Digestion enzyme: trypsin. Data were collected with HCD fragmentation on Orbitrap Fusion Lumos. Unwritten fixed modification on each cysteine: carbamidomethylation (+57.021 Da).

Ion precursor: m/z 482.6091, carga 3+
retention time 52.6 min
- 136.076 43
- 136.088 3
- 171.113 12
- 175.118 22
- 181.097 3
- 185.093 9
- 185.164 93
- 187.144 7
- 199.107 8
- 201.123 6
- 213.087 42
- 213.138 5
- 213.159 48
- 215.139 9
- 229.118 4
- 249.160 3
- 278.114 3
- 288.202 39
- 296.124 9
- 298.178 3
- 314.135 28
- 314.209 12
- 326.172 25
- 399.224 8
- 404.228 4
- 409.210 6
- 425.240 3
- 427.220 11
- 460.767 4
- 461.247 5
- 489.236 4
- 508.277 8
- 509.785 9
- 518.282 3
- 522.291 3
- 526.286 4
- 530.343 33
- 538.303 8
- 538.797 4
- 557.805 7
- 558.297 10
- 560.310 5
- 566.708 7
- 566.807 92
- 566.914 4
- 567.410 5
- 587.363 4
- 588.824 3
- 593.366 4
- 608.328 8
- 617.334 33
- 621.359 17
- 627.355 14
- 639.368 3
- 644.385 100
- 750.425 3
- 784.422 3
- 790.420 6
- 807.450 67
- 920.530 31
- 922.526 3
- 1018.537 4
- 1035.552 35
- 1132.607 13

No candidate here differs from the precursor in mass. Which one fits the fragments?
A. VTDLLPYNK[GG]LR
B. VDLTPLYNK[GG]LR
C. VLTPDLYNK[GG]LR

C - VLTPDLYNK[GG]LR. Count the b and y ions that match: 8 for A, 10 for B and 17 for C.

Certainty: 99%
Labelled peaks:
mz,ion
175.118,y1+ +R
288.202,y2+ +L
530.343,y3+ +K[GG]
644.385,y4+ +N
807.450,y5+ +Y
404.228,y5++
920.530,y6+ +L
460.767,y6++
1035.552,y7+ +D
518.282,y7++
1132.607,y8+ +P
566.807,y8++
617.334,y9++ +T
213.159,b2+ +VL
314.209,b3+ +T
526.286,b5+ +PD
639.368,b6+ +L
627.355,y4-NH3+
790.420,y5-NH3+
1018.537,y7-NH3+
557.805,y8-H2O++
558.297,y8-NH3++
608.328,y9-H2O++
508.277,b5-H2O+
621.359,b6-H2O+
784.422,b7-H2O+
185.164,a2+
171.113,TP-CO internal
181.097,TP-H2O internal
185.093,PD-CO internal
187.144,LT-CO internal
199.107,TP internal
201.123,DL-CO internal
213.087,PD internal
215.139,LT internal
229.118,DL internal
278.114,YN internal
296.124,TPD-H2O internal
314.135,TPD internal
326.172,PDL internal
427.220,LTPD internal
489.236,PDLY internal
136.076,Y immonium